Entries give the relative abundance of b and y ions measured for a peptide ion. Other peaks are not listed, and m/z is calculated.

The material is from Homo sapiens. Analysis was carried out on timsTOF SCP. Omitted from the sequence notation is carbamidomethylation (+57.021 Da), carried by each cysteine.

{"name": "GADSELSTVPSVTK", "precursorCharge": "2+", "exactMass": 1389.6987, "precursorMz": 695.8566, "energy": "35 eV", "peaks": {"244.09": [15, "b3"], "248.16": [18, "y2"], "331.12": [26, "b4"], "347.23": [10, "y3"], "434.26": [16, "y4"], "460.17": [31, "b5"], "531.31": [100, "y5"], "573.25": [24, "b6"], "630.38": [19, "y6"], "660.28": [9, "b7"], "731.43": [48, "y7"], "761.33": [9, "b8"], "818.46": [45, "y8"], "860.40": [8, "b9"], "931.55": [18, "y9"], "1060.59": [14, "y10"], "1147.62": [10, "y11"], "1262.65": [7, "y12"]}}

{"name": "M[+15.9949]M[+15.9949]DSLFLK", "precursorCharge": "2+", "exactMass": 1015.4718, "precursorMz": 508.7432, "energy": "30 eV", "peaks": {"260.20": [47, "y2"], "407.27": [58, "y3"], "410.11": [31, "b3"], "497.14": [34, "b4"], "520.35": [43, "y4"], "607.38": [31, "y5"], "610.22": [40, "b5"], "722.41": [100, "y6"], "757.29": [23, "b6"], "869.44": [31, "y7"]}}

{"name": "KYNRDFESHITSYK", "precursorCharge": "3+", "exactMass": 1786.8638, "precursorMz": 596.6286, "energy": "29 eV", "peaks": {"310.18": [15, "y2"], "374.70": [84, "y6 2+"], "397.21": [34, "y3"], "412.71": [84, "b6 2+"], "418.22": [100, "y7 2+"], "477.23": [42, "b7 2+"], "482.74": [76, "y8 2+"], "498.26": [61, "y4"], "520.74": [90, "b8 2+"], "556.27": [99, "y9 2+"], "562.31": [89, "b4"], "589.27": [34, "b9 2+"], "611.34": [73, "y5"], "645.81": [80, "b10 2+"], "677.34": [19, "b5"], "739.85": [53, "b12 2+"], "748.40": [65, "y6"], "748.86": [93, "y12 2+"], "821.39": [58, "b13 2+"], "824.40": [64, "b6"], "830.39": [58, "y13 2+"], "835.43": [39, "y7"], "953.45": [28, "b7"], "964.47": [41, "y8"], "1040.48": [91, "b8"], "1111.54": [40, "y9"]}}

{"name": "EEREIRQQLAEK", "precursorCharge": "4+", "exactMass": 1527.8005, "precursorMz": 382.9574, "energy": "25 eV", "peaks": {"276.16": [45, "y2"], "347.19": [89, "y3"], "407.21": [99, "b6 2+"], "460.28": [79, "y4"], "471.24": [93, "b7 2+"], "535.27": [100, "b8 2+"], "544.24": [62, "b4"], "716.39": [62, "y6"], "813.42": [44, "b6"], "872.49": [38, "y7"]}}